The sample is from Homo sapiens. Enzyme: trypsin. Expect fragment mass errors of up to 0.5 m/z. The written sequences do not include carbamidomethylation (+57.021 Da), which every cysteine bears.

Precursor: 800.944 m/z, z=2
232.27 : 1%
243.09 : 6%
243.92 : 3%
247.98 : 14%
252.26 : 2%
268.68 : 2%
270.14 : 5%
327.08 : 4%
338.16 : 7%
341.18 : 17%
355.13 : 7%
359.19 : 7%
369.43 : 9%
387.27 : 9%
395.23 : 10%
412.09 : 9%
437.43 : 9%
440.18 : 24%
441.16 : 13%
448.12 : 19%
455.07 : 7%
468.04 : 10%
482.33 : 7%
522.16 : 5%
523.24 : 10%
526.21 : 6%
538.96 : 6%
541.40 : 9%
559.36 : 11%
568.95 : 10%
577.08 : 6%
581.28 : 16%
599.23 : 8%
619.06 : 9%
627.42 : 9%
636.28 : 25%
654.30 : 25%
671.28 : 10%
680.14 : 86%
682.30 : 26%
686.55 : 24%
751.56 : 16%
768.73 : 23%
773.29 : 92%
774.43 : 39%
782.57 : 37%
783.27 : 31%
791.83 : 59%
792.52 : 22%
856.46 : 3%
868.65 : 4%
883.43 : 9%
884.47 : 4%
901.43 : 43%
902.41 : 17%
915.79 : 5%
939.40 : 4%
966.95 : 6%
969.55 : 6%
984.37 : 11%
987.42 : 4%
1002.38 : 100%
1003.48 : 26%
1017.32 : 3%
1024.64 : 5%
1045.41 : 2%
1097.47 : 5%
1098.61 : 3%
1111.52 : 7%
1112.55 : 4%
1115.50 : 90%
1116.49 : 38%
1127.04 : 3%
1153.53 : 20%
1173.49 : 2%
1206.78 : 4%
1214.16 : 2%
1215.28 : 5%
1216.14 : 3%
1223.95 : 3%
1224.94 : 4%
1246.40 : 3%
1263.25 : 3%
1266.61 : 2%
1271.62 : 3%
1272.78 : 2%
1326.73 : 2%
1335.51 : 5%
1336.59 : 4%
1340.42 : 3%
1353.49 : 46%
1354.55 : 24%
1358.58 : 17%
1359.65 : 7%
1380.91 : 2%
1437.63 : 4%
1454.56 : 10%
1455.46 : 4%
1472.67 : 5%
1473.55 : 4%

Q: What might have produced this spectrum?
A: VE(me)SGVLTKPVEAETK [0.90]

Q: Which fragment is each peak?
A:
ion	m/z
y2	247.98
y4	448.12
y5	577.08
y7	773.29
y7 2+	387.27
y8	901.43
y9	1002.38
y10	1115.50
y12	1271.62
y12 2+	636.28
y13	1358.58
y13 2+	680.14
y14 2+	751.56
b2	243.09
b6	599.23
b10	1024.64
b11	1153.53
b13	1353.49
b14	1454.56
y8-H2O	883.43
y9-H2O	984.37
y10-H2O	1097.47
y12-H2O 2+	627.42
b5-H2O	468.04
b6-H2O	581.28
b7-H2O	682.30
b13-H2O	1335.51
b14-NH3	1437.63
precursor-H2O 2+	791.83
y7 M+1	774.43
y8-H2O M+1	884.47
y8 M+1	902.41
y9 M+1	1003.48
y10-H2O M+1	1098.61
y10 M+1	1116.49
y12 M+1	1272.78
b13 M+1	1354.55
y13 M+1	1359.65
b14 M+1	1455.46

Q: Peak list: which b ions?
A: b2, b6, b10, b11, b13 and b14.

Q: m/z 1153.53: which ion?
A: m/z 1153.53 is labelled b11, which refers to the first 11 residues (VESGVLTKPVE), charge 1+.

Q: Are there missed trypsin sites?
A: Zero.